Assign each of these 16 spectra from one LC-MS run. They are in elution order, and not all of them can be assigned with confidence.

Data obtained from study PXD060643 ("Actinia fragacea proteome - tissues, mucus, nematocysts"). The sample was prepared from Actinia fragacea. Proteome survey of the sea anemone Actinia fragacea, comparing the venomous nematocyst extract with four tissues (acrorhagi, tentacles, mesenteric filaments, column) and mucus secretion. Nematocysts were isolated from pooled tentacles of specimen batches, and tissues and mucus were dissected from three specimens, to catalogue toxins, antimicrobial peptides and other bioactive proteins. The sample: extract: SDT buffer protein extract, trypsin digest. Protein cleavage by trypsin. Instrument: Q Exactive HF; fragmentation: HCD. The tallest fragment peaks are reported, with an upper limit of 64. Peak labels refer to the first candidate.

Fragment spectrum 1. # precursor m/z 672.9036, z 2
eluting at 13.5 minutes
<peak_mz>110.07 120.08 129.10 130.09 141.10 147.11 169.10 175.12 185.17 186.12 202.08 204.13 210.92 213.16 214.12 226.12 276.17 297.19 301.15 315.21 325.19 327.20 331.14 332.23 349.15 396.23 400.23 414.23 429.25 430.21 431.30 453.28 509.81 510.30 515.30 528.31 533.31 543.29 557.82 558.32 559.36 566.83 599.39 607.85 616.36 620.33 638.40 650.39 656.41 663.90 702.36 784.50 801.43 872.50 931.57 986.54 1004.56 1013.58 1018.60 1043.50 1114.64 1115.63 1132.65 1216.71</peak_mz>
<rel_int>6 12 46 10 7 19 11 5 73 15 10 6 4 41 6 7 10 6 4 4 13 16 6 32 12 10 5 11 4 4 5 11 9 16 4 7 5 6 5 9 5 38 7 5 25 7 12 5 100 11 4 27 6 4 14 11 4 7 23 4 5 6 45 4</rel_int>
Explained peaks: y1 +K = 147.11; y2 +K[+57.0215] = 332.23; y3 +V = 431.30; y5 +GA = 559.36; y6 +P = 656.41; y7 +K = 784.50; y8 +F = 931.57; y9 +S = 1018.60; y9^2 = 509.81; y10 +N = 1132.65; y10^2 = 566.83; y11^2 +V = 616.36; b2 +IV = 213.16; b3 +N = 327.20; b4 +S = 414.23; b10 = 1013.58; y1-H2O = 129.10; y1-NH3 = 130.09; y10-H2O = 1114.64; y10-NH3 = 1115.63; y10-H2O^2 = 557.82; y10-NH3^2 = 558.32; y11-NH3^2 = 607.85; b4-H2O = 396.23; b5-H2O = 543.29; a2 = 185.17; p-H2O^2 = 663.90; int VN-CO = 186.12; int NS = 202.08; int VN = 214.12; int PGA = 226.12; int FK = 276.17; int VNS = 301.15; int PGAV = 325.19; int NSF-H2O = 331.14; int NSF = 349.15; int PGAVK[+57.0215] = 510.30; Imm-F = 120.08
Best match: IVNSFKPGAVK[+57.0215]K
Conf.: likely
Alternative assignments: -

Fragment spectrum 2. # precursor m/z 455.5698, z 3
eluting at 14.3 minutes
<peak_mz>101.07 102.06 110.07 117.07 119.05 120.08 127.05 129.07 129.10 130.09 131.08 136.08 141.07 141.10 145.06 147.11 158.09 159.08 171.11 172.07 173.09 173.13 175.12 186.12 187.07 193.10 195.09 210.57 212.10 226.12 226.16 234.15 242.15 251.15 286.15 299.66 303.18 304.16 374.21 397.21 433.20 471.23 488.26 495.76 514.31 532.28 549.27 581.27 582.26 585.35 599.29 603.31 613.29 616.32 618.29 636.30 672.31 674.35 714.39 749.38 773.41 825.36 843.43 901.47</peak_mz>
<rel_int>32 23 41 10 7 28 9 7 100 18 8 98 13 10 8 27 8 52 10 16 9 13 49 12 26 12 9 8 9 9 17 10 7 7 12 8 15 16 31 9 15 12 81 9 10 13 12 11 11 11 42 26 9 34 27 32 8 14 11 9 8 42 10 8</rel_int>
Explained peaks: y1 +R = 175.12; y2 +Q = 303.18; y3 +A = 374.21; y4 +N = 488.26; y5 +Q = 616.32; b4 = 549.27; b5 +S = 636.30; b6 +L = 749.38; y1-NH3 = 158.09; y2-NH3 = 286.15; y4-NH3 = 471.23; y5-NH3 = 599.29; b5-H2O = 618.29; Imm-Q = 101.07; Imm-E = 102.06; Imm-Y = 136.08
Best match: K[+57.0215]YEASLQNAQR
Conf.: possible
Alternative assignments: KYE[+57.0215]ASLQNAQR [unlikely]
Same sequence; the site is what is uncertain.

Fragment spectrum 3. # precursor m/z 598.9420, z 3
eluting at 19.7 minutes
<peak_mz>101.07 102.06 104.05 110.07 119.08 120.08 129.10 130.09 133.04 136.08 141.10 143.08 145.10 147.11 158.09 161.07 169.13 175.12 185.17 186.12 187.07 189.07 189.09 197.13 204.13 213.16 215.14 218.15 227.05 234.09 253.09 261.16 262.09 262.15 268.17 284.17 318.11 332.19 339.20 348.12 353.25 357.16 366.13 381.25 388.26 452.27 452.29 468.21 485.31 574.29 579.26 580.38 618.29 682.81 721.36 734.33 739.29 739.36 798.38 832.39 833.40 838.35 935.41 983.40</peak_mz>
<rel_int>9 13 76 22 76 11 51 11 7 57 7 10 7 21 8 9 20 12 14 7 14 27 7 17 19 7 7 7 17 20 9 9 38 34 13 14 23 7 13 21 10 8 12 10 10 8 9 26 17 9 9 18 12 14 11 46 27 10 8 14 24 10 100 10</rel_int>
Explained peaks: y1 +K = 147.11; y2 +G = 204.13; y3 +Q = 332.19; y5 +NQ = 574.29; y6 +F = 721.36; y11^2 = 682.81; y12^2 +I = 739.36; y14^2 +GE = 832.39; b2 +MG = 189.07; b3 +E = 318.11; y1-H2O = 129.10; y1-NH3 = 130.09; y2-H2O = 186.12; a2 = 161.07; Imm-Q = 101.07; Imm-E = 102.06; Imm-M = 104.05; Imm-F = 120.08
Best match: MGEIDNDNK[+57.0215]FNQQGK
Conf.: likely
Alternative assignments: -

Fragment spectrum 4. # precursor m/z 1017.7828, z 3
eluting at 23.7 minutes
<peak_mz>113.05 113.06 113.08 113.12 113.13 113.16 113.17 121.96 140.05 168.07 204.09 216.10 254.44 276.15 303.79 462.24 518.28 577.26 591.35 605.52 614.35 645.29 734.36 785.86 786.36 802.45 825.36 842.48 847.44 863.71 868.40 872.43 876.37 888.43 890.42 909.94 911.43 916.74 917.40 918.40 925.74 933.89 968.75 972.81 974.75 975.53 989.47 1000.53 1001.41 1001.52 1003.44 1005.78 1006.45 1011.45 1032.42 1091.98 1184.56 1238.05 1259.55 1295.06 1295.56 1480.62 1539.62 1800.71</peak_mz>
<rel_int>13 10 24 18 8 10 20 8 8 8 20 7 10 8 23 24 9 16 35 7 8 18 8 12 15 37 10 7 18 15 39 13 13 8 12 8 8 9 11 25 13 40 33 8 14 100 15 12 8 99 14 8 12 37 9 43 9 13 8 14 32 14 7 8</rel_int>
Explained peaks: y2 +EK = 276.15; y3 +W = 462.24; y4 +D = 577.26; y7 +PGH = 868.40; y10 +TSK = 1184.56; y13^2 +RDD = 785.86; y23^3 = 916.74; b6 = 645.29; b9 +EEE = 1032.42; b13 = 1480.62; b15^2 +RD = 876.37; b16^2 +D = 933.89; b19^2 +TSK = 1091.98; b23^2 = 1295.06; p-H2O^3 = 1011.45; y13^2 isotope = 786.36; b23^2 isotope = 1295.56
Best match: STNRADEEEFVSDRDDTSKPGHDWEK via the M+1 peak
Conf.: probable
Alternative assignments: -

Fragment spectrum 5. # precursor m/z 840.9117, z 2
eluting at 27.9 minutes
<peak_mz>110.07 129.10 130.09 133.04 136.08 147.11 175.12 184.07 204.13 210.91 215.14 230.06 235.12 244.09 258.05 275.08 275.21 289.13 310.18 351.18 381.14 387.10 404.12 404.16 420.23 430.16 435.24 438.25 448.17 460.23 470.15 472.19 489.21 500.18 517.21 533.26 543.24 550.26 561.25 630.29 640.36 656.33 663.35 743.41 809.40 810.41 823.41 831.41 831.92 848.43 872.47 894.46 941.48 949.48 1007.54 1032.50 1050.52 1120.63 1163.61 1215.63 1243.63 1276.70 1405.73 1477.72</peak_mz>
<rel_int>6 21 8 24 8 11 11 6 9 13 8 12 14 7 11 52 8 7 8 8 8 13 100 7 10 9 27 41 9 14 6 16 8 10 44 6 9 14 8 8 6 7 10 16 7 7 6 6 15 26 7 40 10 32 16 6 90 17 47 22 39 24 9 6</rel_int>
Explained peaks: y1 +K = 147.11; y2 +K = 275.21; y3 +C[+57.0215] = 435.24; y4 +D = 550.26; y5 +L = 663.35; y7 +GQ = 848.43; y8 +T = 949.48; y9 +T = 1050.52; y10 +L = 1163.61; y11 +L = 1276.70; y12 +E = 1405.73; b2 +C[+57.0215]N = 275.08; b3 +E = 404.12; b4 +L = 517.21; b5 +L = 630.29; y1-H2O = 129.10; y1-NH3 = 130.09; b2-NH3 = 258.05; b3-NH3 = 387.10; b4-NH3 = 500.18; a1 = 133.04; a4 = 489.21; int LT = 215.14; int NE = 244.09; int C[+57.0215]K = 289.13
Best match: C[+57.0215]NELLTTGQLDC[+57.0215]KK via the M+1 peak
Conf.: confident
Alternative assignments: -

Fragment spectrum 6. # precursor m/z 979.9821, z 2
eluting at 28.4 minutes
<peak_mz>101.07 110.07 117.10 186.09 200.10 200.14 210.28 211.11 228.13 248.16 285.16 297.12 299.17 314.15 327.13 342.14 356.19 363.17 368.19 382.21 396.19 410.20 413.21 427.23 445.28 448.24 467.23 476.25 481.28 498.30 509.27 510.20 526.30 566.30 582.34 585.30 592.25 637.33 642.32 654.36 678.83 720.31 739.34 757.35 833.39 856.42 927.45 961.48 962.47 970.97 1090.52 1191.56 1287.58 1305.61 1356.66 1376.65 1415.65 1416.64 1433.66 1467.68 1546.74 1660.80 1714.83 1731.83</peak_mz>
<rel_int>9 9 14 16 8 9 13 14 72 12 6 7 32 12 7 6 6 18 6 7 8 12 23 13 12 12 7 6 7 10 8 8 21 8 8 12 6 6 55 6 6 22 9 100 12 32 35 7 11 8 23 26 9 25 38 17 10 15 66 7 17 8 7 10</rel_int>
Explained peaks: y2 +TK = 248.16; y4 +AE = 448.24; y5 +H = 585.30; y6 +G = 642.32; y7 +N[+0.9840] = 757.35; y8 +V = 856.42; y9 +A = 927.45; y10 +Y = 1090.52; y11 +T = 1191.56; y12 +N = 1305.61; y13 +A = 1376.65; y14 +G = 1433.66; y15 +L = 1546.74; y16 +N = 1660.80; y17 +A = 1731.83; b2 +VQ = 228.13; b3 +A = 299.17; b4 +N = 413.21; b5 +L = 526.30; b7 +GA = 654.36; y7-H2O = 739.34; y14-H2O = 1415.65; y14-NH3 = 1416.64; b2-NH3 = 211.11; b4-NH3 = 396.19; b5-NH3 = 509.27; b6-NH3 = 566.30; b7-NH3 = 637.33; b14-H2O = 1356.66; a2 = 200.14; a5 = 498.30; p-H2O^2 = 970.97; int AN = 186.09; int QA = 200.10; int NLG = 285.16; int QAN = 314.15; int ANLG = 356.19; int QANL = 427.23; Imm-Q = 101.07; Imm-H = 110.07
Best match: VQANLGANTYAVN[+0.9840]GHAETK
Conf.: confident
Alternative assignments: -

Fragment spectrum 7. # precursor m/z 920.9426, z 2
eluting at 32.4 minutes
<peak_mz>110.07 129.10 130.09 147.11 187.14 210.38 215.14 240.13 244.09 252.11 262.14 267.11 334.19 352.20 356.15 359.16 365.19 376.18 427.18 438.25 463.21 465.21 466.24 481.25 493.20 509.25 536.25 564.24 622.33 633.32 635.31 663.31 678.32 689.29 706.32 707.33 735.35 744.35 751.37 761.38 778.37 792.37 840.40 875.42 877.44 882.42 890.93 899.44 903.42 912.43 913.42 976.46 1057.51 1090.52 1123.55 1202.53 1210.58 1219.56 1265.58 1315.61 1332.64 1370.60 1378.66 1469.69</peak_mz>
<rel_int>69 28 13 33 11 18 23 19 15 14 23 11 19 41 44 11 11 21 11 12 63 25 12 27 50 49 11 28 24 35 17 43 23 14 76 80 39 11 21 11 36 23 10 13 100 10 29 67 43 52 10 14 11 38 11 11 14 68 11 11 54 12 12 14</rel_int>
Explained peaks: y1 +K = 147.11; y2 +D = 262.14; y3 +N = 376.18; y4 +S = 463.21; y6 +GL = 633.32; y7 +Q = 761.38; y8 +N = 875.42; y9 +T = 976.46; y10 +N = 1090.52; y11 +E = 1219.56; y12 +L = 1332.64; y13 +H = 1469.69; y13^2 = 735.35; y14^2 +N = 792.37; b4 = 509.25; b5 +L = 622.33; b6 +E = 751.37; b11 = 1265.58; b12 +L = 1378.66; y1-H2O = 129.10; y1-NH3 = 130.09; y3-NH3 = 359.16; y7-NH3 = 744.35; y11-NH3 = 1202.53; y12-NH3 = 1315.61; y15-NH3^2 = 840.40; b2-H2O = 240.13; a4 = 481.25; p-NH3^2 = 912.43; int EN = 244.09; int NH = 252.11; int INH = 365.19; Imm-H = 110.07
Best match: [+43.0058]-TINHLENTNQGLSNDK
Conf.: probable
Alternative assignments: -

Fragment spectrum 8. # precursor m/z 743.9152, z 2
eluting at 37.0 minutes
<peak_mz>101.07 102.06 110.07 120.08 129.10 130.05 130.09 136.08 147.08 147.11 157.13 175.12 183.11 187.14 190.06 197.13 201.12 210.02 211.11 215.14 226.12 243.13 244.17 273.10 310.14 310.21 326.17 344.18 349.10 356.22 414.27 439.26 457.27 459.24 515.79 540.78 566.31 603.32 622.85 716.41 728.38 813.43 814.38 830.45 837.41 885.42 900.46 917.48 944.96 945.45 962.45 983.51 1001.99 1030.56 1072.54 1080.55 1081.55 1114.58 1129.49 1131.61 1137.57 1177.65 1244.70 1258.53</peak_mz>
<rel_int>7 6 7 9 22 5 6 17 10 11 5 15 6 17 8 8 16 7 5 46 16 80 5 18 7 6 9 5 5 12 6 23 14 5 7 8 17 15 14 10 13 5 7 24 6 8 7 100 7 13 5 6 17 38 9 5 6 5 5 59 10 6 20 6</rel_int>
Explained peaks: y1 +R = 175.12; y4 +NK[+57.0215]E = 603.32; y5 +L = 716.41; y6 +N = 830.45; y7 +S = 917.48; y7^2 = 459.24; y8 +I = 1030.56; y8^2 = 515.79; y9 +T = 1131.61; y9^2 = 566.31; y10 +I = 1244.70; y10^2 = 622.85; b2 +LE = 243.13; b3 +I = 356.22; b4 +T = 457.27; y7-NH3 = 900.46; y9-NH3 = 1114.58; b4-H2O = 439.26; a2 = 215.14; int IS-H2O = 183.11; int IS = 201.12; int EIT-H2O = 326.17; int EIT = 344.18; Imm-E = 102.06
Best match: LEITISNLNK[+57.0215]ER
Conf.: likely
Alternative assignments: LEITISNLNKE[+57.0215]R [unlikely]
Same sequence; the site is what is uncertain.

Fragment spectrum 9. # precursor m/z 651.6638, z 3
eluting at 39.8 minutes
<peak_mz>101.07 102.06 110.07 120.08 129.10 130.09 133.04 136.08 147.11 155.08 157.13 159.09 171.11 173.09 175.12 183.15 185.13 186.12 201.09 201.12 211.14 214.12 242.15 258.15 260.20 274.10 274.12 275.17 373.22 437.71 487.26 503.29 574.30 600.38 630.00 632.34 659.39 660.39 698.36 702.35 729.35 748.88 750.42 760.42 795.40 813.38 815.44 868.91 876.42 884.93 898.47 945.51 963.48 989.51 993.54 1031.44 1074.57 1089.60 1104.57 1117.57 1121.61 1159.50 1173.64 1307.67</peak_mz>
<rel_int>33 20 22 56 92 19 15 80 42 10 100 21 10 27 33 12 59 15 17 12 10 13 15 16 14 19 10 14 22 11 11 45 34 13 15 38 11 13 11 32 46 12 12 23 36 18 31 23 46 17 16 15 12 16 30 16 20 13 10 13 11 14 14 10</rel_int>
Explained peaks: y1 +K = 147.11; y2 +Q = 275.17; y6 = 750.42; y8 +N[+0.9840]K = 993.54; y9 +Q = 1121.61; y10 +W = 1307.67; y15^2 = 884.93; b2 +LA = 185.13; y1-H2O = 129.10; y1-NH3 = 130.09; y2-NH3 = 258.15; y9-NH3 = 1104.57; y15-NH3^2 = 876.42; a2 = 157.13; int ASD = 274.10; Imm-Q = 101.07; Imm-F = 120.08; Imm-W = 159.09
Best match: LASDATSWQN[+0.9840]KFNTLQK
Conf.: probable
Alternative assignments: -

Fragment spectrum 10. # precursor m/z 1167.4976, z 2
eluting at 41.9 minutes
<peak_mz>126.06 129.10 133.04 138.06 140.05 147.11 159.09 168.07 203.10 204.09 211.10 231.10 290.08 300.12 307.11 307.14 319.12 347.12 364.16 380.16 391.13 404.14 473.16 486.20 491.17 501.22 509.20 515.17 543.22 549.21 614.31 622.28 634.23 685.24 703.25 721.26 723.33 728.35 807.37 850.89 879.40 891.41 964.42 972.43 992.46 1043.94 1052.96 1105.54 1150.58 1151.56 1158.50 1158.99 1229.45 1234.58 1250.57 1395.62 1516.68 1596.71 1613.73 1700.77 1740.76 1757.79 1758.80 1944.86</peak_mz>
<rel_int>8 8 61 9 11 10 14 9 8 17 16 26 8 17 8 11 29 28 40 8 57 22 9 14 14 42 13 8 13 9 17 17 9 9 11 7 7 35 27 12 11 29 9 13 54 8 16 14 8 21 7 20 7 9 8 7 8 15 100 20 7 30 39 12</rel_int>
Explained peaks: y1 +K = 147.11; y2 +C[+57.0215] = 307.14; y3 +G = 364.16; y4 +H = 501.22; y5 +L = 614.31; y6 +N = 728.35; y7 +Y = 891.41; y8 +T = 992.46; y9 +I = 1105.54; y10 +E = 1234.58; y13 +N[-17.0265]GQ = 1516.68; y14 +P = 1613.73; y14^2 = 807.37; y15 +S = 1700.77; y15^2 = 850.89; y16 +G = 1757.79; y16^2 = 879.40; y17^2 +W = 972.43; b2 +TE = 231.10; b3 +C[+57.0215] = 391.13; b5 +WG = 634.23; b6 +S = 721.26; b11 = 1229.45; y1-H2O = 129.10; y14-NH3 = 1596.71; y16-NH3 = 1740.76; y18-NH3^2 = 1043.94; b6-H2O = 703.25; a2 = 203.10; p-H2O^2 = 1158.50; p-NH3^2 = 1158.99; int EC[+57.0215] = 290.08; int C[+57.0215]W-CO = 319.12; int C[+57.0215]W = 347.12; int PN[-17.0265]GQ = 380.16; int C[+57.0215]WG = 404.14; int C[+57.0215]WGS = 491.17; int PN[-17.0265]GQE = 509.20; int PN[-17.0265]GQEI = 622.28; Imm-C(cam) = 133.04; Imm-W = 159.09; y16 isotope = 1758.80
Best match: TEC[+57.0215]WGSPN[-17.0265]GQEITYNLHGC[+57.0215]K
Conf.: possible
Alternative assignments: TEC[+57.0215]WGSPNGQ[-17.0265]EITYNLHGC[+57.0215]K [unlikely]
Same sequence; the site is what is uncertain.

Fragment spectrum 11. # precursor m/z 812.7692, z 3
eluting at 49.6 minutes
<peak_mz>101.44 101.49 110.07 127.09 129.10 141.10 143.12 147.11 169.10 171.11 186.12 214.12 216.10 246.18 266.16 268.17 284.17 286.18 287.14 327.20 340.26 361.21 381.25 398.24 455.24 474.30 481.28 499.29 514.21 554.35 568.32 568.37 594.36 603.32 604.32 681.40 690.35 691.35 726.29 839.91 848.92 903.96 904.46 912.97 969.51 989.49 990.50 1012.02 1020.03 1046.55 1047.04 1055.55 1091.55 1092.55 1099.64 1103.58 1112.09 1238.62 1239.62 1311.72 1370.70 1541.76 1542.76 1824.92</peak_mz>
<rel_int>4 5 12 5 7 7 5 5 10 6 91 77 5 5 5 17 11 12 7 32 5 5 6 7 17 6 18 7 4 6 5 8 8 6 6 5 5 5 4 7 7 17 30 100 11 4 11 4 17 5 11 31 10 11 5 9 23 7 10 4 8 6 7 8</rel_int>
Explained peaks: y1 +K = 147.11; y2 +H = 284.17; y4 +GN = 455.24; y5 +I = 568.32; y6 +L = 681.40; y9 +RYV = 1099.64; y11 +PD = 1311.72; y16 = 1824.92; y16^2 = 912.97; y17^2 +I = 969.51; y19^2 +AT = 1055.55; y20^2 +I = 1112.09; b2 +NV = 214.12; b3 +I = 327.20; b4 +A = 398.24; b5 +T = 499.29; y1-H2O = 129.10; y2-H2O = 266.16; y16-H2O^2 = 903.96; y16-NH3^2 = 904.46; y19-H2O^2 = 1046.55; y19-NH3^2 = 1047.04; y20-NH3^2 = 1103.58; b5-H2O = 481.28; b6-H2O = 594.36; a2 = 186.12; int IG-CO = 143.12; int IG = 171.11; int IPG = 268.17; int IAT = 286.18; int PGSE[+14.0157]E = 514.21; Imm-H = 110.07
Best match: NVIATIPGSE[+14.0157]EPDRYVLIGNHK
Conf.: possible
Alternative assignments: NVIATIPGSEE[+14.0157]PDRYVLIGNHK [possible]
Same sequence; the site is what is uncertain.

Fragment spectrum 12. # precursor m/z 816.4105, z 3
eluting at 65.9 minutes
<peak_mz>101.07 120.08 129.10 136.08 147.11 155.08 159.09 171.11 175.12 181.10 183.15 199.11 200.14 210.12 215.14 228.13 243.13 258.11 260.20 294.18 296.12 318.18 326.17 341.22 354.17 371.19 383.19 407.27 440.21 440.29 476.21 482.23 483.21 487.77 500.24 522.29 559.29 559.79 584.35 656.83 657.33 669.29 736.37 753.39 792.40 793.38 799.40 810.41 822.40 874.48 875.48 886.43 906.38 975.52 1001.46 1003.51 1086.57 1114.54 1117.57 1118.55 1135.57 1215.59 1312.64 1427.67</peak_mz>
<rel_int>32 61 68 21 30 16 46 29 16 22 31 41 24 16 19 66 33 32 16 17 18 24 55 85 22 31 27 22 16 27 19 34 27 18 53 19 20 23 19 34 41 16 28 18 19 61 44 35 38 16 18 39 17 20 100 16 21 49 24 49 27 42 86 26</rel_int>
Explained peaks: y1 +K = 147.11; y2 +L = 260.20; y3 +F = 407.27; y4 +D = 522.29; y6 +NY = 799.40; y7 +S = 886.43; y8 +D = 1001.46; y9 +I = 1114.54; y10 +T = 1215.59; y11 +P = 1312.64; y11^2 = 656.83; y12 +D = 1427.67; b8 = 753.39; b9 +G = 810.41; b12 +PID = 1135.57; y1-H2O = 129.10; b8-NH3 = 736.37; b9-H2O = 792.40; b9-NH3 = 793.38; b11-NH3 = 1003.51; b12-H2O = 1117.57; b12-NH3 = 1118.55; b12-H2O^2 = 559.29; a1 = 101.07; int GP = 155.08; int GL = 171.11; int PT-H2O = 181.10; int PT = 199.11; int TI = 215.14; int GGL = 228.13; int PID = 326.17; int GPID = 383.19; int PN[+0.9840]GGL = 440.21; Imm-F = 120.08; Imm-Y = 136.08; b12-H2O^2 isotope = 559.79; y11^2 isotope = 657.33
Best match: QGKPN[+0.9840]GGLGPIDPTIDSNYDFLK
Conf.: confident
Alternative assignments: -

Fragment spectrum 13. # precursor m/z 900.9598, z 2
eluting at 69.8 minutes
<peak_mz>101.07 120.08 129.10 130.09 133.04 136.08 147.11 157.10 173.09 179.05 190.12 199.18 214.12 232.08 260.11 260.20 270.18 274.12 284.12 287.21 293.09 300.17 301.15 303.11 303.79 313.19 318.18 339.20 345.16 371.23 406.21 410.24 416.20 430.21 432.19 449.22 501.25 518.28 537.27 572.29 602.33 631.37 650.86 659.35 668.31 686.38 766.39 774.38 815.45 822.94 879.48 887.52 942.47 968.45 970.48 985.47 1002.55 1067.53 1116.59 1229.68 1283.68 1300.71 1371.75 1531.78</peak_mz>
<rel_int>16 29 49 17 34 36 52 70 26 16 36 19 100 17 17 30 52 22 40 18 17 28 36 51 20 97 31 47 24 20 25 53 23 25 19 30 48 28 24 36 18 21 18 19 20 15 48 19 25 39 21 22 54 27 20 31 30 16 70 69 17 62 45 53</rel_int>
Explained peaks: none
Best match: unassigned

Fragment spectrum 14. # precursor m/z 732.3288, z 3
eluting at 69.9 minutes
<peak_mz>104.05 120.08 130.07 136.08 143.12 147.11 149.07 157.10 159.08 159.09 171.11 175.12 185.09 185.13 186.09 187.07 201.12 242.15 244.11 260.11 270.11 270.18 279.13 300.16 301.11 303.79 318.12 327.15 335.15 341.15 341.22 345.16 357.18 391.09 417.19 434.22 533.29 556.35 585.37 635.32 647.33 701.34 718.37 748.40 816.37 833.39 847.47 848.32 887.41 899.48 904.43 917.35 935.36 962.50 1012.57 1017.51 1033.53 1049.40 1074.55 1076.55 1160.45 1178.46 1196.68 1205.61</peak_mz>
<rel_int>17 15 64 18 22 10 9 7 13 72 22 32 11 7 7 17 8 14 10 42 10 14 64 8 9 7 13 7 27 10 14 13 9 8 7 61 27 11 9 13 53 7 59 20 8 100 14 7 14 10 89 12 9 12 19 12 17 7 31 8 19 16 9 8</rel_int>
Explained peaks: y1 +R = 175.12; y2 +C[+57.0215] = 335.15; y3 +V = 434.22; y4 +V = 533.29; y5 +N = 647.33; y6 +A = 718.37; b2 +WG = 244.11; b3 +T = 345.16; y2-NH3 = 318.12; y3-NH3 = 417.19; y6-NH3 = 701.34; b3-H2O = 327.15; int C[+57.0215]DD = 391.09; Imm-W = 159.09
Best match: WGTVC[+57.0215]DDGWN[+0.9840]ITAANVVC[+57.0215]R
Conf.: probable
Alternative assignments: WGTVC[+57.0215]DDGWNITAANVVC[+57.0215]R via the M+1 peak [unlikely]
A deamidated peptide is hard to tell from a heavier isotope of the unmodified one.

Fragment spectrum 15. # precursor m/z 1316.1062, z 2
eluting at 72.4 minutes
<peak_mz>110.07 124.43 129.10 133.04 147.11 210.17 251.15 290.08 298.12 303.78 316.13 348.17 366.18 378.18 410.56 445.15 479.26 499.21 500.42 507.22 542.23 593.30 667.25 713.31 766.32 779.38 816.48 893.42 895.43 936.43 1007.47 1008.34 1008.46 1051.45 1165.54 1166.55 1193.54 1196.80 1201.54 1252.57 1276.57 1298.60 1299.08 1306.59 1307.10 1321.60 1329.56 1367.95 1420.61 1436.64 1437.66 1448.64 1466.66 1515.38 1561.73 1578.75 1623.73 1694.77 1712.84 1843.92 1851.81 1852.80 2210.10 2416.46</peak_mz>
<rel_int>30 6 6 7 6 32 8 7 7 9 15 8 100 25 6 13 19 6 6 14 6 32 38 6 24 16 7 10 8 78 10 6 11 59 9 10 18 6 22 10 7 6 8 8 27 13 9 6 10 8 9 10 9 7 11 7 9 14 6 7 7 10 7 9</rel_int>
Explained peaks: y1 +K = 147.11; y3 +C[+57.0215]A = 378.18; y4 +E = 507.22; y5 +C[+57.0215] = 667.25; y6 +V = 766.32; y8 +GL = 936.43; y9 +D = 1051.45; y13 = 1436.64; y20^2 = 1201.54; b3 +DLH = 366.18; b4 +L = 479.26; b8 = 1008.46; b12 = 1466.66; b14 +LD = 1694.77; y1-H2O = 129.10; b3-H2O = 348.17; b12-H2O = 1448.64; b13-H2O = 1561.73; p-H2O^2 = 1306.59; int LH = 251.15; int C[+57.0215]E = 290.08; Imm-H = 110.07; Imm-C(cam) = 133.04; p-H2O^2 isotope = 1307.10
Best match: DLHLDWNNWQGSLDGLVC[+57.0215]EC[+57.0215]AK via the M+1 peak
Conf.: probable
Alternative assignments: -

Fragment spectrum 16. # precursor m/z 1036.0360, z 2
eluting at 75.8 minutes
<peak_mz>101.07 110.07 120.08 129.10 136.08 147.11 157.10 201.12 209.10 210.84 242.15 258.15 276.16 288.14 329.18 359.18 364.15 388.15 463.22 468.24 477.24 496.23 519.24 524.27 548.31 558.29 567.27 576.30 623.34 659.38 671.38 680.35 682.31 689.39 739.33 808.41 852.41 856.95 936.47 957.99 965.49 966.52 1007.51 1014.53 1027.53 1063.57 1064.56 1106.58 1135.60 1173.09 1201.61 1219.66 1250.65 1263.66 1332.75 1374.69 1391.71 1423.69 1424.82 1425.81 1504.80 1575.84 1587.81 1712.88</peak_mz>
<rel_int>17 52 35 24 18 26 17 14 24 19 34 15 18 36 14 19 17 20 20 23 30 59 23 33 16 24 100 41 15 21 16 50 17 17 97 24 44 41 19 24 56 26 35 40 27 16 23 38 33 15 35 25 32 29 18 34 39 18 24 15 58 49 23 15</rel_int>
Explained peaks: y1 +K = 147.11; y2 +E = 276.16; y4 +NE = 519.24; y5 +Y = 682.31; y6 +G = 739.33; y7 +L = 852.41; y8 +L = 965.49; y9 +V = 1064.56; y10 +A = 1135.60; y11 +Q = 1263.66; y12 +Q = 1391.71; y13 +I = 1504.80; y14 +A = 1575.84; y15^2 +H = 856.95; y17^2 +MA = 957.99; b1 +[+43.0058]-I = 157.10; b2 +M = 288.14; b3 +A = 359.18; b4 +H = 496.23; b5 +A = 567.27; b6 +I = 680.35; b7 +Q = 808.41; b8 +Q = 936.47; b9 +A = 1007.51; b10 +V = 1106.58; b11 +L = 1219.66; b12 +L = 1332.75; y2-H2O = 258.15; y12-NH3 = 1374.69; a1 = 129.10; a4 = 468.24; p-NH3^2 = 1027.53; int AH = 209.10; int IQ = 242.15; Imm-Q = 101.07; Imm-H = 110.07; Imm-Y = 136.08
Best match: [+43.0058]-IMAHAIQQAVLLGYNEEK
Conf.: probable
Alternative assignments: -